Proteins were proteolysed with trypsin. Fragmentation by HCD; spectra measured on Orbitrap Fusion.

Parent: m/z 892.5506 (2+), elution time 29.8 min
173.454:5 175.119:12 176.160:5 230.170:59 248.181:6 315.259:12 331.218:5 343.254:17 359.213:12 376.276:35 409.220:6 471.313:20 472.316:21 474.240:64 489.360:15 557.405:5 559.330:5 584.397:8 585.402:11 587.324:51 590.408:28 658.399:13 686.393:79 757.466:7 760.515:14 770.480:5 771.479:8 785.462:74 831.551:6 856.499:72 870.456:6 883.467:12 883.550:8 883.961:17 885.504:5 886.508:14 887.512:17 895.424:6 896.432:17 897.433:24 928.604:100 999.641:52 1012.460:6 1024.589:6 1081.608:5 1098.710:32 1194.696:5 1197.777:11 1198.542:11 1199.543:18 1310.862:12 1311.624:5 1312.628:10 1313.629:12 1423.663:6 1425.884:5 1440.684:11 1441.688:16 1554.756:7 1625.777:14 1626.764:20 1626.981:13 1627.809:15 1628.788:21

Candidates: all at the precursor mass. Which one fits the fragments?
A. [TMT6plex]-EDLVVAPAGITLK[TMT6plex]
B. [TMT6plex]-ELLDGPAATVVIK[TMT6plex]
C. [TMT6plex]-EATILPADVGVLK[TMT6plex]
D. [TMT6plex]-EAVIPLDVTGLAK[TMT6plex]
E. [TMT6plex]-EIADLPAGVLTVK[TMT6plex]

[TMT6plex]-EDLVVAPAGITLK[TMT6plex], option A. Ion types: b and y; matched: 20 for A, 4 for B, 5 for C, 3 for D and 3 for E.

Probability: 99%
Peak annotations:
230.170 → cleaved tag
331.218 → a1
359.213 → b1
376.276 → y1
474.240 → b2
489.360 → y2
559.330 → a3
587.324 → b3
590.408 → y3
658.399 → a4
686.393 → b4
757.466 → a5
760.515 → y5
785.462 → b5
831.551 → y6
856.499 → b6
883.550 → precursor-H2O^2
928.604 → y7
999.641 → y8
1024.589 → b8
1081.608 → b9
1098.710 → y9
1194.696 → b10
1197.777 → y10
1310.862 → y11
1425.884 → y12